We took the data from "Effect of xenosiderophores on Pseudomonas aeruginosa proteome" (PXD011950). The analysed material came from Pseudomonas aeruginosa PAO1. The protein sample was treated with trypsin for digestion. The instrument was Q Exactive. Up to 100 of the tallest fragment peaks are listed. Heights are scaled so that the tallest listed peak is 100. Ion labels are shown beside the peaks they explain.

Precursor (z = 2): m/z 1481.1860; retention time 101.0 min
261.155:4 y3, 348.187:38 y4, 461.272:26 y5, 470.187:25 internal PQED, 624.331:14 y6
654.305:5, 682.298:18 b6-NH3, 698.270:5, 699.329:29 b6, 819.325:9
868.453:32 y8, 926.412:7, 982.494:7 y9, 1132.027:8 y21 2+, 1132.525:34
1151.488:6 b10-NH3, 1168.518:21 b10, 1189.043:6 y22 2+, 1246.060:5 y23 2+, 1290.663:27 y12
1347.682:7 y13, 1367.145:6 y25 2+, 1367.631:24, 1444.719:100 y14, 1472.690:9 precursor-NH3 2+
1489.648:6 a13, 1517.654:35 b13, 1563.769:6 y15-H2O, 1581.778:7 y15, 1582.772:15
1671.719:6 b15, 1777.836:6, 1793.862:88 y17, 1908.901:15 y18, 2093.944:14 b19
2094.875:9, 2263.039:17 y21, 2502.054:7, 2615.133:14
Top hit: IDLENNPQEDPDHPGPPNNPFYISGGK, 99%
Formula: C130H189N35O45
Bonds covered: 16 of 26
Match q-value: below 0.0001
Protein: Fe(3+)-pyochelin receptor (fptA, P42512)
Residues: 545-571
Measured neutral mass: 2960.357 Da
Order taken from the database: I1-D2, L3-E4, P7-E9, P11-D12, P16-N18, P20-F21, G25-K27